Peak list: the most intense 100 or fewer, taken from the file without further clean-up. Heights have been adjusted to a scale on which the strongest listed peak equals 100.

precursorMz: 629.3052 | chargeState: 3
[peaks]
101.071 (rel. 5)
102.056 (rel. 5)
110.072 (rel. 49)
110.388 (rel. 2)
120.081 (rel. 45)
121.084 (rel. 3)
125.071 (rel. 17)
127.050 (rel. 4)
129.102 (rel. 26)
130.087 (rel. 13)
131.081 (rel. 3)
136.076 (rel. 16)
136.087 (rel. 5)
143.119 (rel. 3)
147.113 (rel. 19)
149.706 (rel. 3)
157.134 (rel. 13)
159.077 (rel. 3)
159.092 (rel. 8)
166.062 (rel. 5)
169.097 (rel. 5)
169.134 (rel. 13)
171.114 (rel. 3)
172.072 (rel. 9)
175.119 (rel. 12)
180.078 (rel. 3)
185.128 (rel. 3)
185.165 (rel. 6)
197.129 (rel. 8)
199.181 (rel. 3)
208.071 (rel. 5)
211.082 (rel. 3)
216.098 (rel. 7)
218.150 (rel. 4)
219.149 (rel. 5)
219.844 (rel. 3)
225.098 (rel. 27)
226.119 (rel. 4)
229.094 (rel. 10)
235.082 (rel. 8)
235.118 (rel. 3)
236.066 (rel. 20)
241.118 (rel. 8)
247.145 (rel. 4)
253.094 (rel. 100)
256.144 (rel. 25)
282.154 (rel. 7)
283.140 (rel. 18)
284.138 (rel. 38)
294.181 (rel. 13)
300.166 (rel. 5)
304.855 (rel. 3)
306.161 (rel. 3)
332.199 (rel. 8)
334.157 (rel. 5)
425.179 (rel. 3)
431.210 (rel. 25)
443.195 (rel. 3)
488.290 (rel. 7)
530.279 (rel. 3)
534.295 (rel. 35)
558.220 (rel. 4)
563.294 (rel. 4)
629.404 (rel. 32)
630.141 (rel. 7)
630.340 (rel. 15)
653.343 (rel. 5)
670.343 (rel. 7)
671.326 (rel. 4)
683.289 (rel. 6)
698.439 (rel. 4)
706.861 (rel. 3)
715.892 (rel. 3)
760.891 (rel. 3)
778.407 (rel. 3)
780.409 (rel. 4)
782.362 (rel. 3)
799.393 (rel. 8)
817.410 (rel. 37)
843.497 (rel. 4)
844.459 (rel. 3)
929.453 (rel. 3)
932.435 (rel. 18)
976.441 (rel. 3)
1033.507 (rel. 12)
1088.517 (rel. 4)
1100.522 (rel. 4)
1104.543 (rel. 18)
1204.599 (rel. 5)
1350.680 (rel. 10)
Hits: {"DHPWFVASQFHPE[Methyl]FK": "90%"}
Chemical formula: C92H120N22O22; Calculated mass: 1884.8948 Da; Bond coverage: 8 of 14; Protein: CTP synthase (pyrG, P13242); Protein positions: 497-511; Residues whose order the peaks leave open: D1-H2, P3-W4, S8-H11, P12-E13
Labelled peaks:
- y1, 147.113
- y2, 294.181
- y4, 534.295
- y8, 1033.507
- y9, 1104.543
- y11, 1350.680
- y13(2+), 817.410
- b2, 253.094
- b2(2+), 127.050
- b5, 683.289
- b6, 782.362
- y1-H2O, 129.102
- y1-NH3, 130.087
- y5-H2O, 653.343
- y7-NH3, 929.453
- b2-H2O, 235.082
- a2, 225.098
- AS-CO internal, 131.081
- VA-CO internal, 143.119
- AS internal, 159.077
- VA internal, 171.114
- SQ internal, 216.098
- FV-CO internal, 219.149
- HP internal, 235.118
- PE[Methyl] internal, 241.118
- FV internal, 247.145
- PW-CO internal, 256.144
- PW internal, 284.138
- WF-CO internal, 306.161
- WF internal, 334.157
- PWF internal, 431.210
- PWFV internal, 530.279
- Q immonium, 101.071
- H immonium, 110.072
- F immonium, 120.081
- W immonium, 159.092
- F immonium 13C, 121.084

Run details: The origin of the sample is Bacillus subtilis subsp. subtilis str. 168. Cleaved with trypsin. Analysis was carried out on Q Exactive.